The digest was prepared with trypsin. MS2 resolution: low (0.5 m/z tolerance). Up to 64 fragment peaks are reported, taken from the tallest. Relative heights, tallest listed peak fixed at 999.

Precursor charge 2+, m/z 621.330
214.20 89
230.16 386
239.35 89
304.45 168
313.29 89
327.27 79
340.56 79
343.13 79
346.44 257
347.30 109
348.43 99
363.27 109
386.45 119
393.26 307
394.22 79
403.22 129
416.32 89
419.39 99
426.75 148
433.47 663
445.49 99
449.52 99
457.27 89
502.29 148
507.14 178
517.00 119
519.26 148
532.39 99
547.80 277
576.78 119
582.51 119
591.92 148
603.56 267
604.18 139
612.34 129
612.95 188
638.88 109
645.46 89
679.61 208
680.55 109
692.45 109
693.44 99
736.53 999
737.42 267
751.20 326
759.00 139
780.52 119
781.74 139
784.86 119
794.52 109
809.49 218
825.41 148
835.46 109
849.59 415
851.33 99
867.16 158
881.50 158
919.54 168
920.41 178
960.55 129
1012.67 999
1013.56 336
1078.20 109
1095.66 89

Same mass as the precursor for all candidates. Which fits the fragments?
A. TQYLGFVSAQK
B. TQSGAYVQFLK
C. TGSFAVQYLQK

TQYLGFVSAQK, option A. How many b and y ions does each candidate match? 13 for A, 6 for B and 5 for C.

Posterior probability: 0.99
Assigned peaks: 230.16 (b2), 340.56 (y6 2+), 346.44 (y3), 393.26 (b3), 394.22 (b3 isotope), 416.32 (y4-NH3 or y8-H2O 2+), 433.47 (y4), 532.39 (y5), 612.34 (p-H2O 2+), 679.61 (y6), 680.55 (y6 isotope), 692.45 (b6-H2O), 736.53 (y7), 737.42 (y7 isotope), 809.49 (b7), 849.59 (y8), 1012.67 (y9), 1013.56 (y9 isotope), 1095.66 (b10)